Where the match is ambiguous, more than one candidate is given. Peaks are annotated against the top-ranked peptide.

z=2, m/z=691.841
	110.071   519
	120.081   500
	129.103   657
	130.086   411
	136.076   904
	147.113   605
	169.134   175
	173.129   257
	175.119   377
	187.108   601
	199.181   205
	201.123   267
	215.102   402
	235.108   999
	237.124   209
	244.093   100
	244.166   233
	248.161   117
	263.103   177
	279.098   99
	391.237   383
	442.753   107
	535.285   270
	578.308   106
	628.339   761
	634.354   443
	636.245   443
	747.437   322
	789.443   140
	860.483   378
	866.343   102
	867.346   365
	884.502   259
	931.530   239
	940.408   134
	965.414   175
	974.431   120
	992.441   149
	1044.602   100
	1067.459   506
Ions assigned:
Imm-Y	136.08
y1-H2O	129.10
y1	147.11
Imm-H	110.07
Imm-F	120.08
y6	634.35
b5	636.25
y1-NH3	130.09
y3	391.24
y7	747.44
y5	535.29
y8	884.50
b9	992.44
b9-H2O	974.43
y8(2+)	442.75
b2	279.10
Match: YDGYHIVGSPFK
Assignment confidence: almost certain
Intensity explained: 46%
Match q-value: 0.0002
Protein's organism: Apis mellifera

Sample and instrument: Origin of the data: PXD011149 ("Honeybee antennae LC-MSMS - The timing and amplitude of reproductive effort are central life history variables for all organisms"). organism=Apis mellifera. The sample was digested using trypsin. Instrument: Q Exactive.